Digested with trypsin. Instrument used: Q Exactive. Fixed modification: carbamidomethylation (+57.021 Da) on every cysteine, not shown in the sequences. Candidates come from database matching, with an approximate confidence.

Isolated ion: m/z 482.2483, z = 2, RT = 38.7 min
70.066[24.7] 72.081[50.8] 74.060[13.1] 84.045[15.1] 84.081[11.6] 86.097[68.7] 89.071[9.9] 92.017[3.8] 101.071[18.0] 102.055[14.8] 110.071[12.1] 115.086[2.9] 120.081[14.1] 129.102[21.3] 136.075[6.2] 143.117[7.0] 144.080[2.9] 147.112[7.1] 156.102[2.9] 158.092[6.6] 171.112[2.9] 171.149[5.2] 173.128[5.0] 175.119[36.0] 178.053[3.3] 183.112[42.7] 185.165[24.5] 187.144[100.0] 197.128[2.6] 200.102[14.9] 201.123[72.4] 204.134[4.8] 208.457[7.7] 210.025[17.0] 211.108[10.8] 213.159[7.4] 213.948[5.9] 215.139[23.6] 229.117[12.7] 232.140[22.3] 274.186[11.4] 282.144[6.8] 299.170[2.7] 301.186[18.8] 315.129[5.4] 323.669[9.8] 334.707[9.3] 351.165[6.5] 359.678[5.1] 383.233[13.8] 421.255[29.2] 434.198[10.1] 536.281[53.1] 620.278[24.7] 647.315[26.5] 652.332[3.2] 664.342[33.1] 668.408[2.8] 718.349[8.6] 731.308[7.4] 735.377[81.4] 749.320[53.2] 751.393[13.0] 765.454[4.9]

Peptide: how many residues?
Peptide length = 8 residues.

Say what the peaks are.
| m/z | ion |
|---|---|
| 735.38 | y6 |
| 201.12 | a2 |
| 536.28 | y4 |
| 72.08 | V immonium |
| 175.12 | y1 |
| 664.34 | y5 |
| 421.26 | y3 |
| 647.32 | y5-NH3 |
| 101.07 | Q immonium |
| 84.05 | E-H2O immonium |
| 200.10 | int AQ |
| 102.06 | a1 |
| 120.08 | F immonium |
| 229.12 | b2 |
| 274.19 | y2 |
| 211.11 | b2-H2O |
| 323.67 | y5-H2O++ |
| 718.35 | y6-NH3 |
| 143.12 | int VA-CO |
| 282.14 | b3-H2O |
| 158.09 | y1-NH3 |
| 315.13 | int AQD |
| 359.68 | y6-NH3++ |
| 171.11 | int VA |
| 299.17 | int VAQ |

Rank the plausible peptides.
EVAQDFVR, probability 99%

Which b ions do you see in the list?
b2.

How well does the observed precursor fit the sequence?
Expected m/z 482.2483; deviation -0.1 ppm.

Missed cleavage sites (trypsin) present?
None present.

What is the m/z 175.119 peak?
The peak at m/z 175.119 belongs to y1, i.e. the last residue (R), charge 1+.